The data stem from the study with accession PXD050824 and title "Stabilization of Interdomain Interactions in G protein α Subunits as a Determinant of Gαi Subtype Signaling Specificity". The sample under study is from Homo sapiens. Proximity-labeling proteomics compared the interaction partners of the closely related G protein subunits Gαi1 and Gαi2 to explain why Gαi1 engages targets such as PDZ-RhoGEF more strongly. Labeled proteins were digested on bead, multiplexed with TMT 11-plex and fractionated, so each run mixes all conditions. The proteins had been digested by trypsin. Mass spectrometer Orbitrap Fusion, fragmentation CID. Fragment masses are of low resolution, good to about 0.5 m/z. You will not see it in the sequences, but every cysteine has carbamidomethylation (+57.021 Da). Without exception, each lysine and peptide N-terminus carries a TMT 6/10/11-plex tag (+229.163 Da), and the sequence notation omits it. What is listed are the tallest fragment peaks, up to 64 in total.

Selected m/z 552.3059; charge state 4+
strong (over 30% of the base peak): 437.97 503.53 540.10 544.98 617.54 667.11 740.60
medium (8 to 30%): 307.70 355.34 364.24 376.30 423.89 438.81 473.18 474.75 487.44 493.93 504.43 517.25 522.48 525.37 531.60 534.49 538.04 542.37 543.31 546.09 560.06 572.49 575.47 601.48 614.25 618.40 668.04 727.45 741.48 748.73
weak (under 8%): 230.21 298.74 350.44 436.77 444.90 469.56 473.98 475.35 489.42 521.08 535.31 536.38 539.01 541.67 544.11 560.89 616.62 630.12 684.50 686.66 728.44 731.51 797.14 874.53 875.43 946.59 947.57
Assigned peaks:
| m/z | ion |
|---|---|
| 617.54 | y9++ |
| 503.53 | y7++ |
| 667.11 | y10++ |
| 740.60 | y11++ |
| 437.97 | b5++ |
| 544.98 | b7++ |
| 560.06 | y8++ |
| 487.44 | b6++ |
| 601.48 | b8++ |
| 364.24 | b4++ |
| 727.45 | b4 |
| 307.70 | b3++ |
| 614.25 | b3 |
| 474.75 | y6++ |
| 376.30 | y1 |
| 874.53 | b5 |
| 630.12 | b9++ |
| 797.14 | y12++ |
| 728.44 | b4 13C |
Proposed sequence: HCSLFVDLGSSELRK
Confidence: 99%
Modified residues: only the fixed ones
Monoisotopic mass: 2205.1982 Da
Error: -1.7 ppm
Intensity explained: 55%
Bonds covered: 8 of 14
From protein: Dedicator of cytokinesis protein 4 (DOCK4, Q8N1I0)
Residues the ladder does not order: H1-S3, S10-R14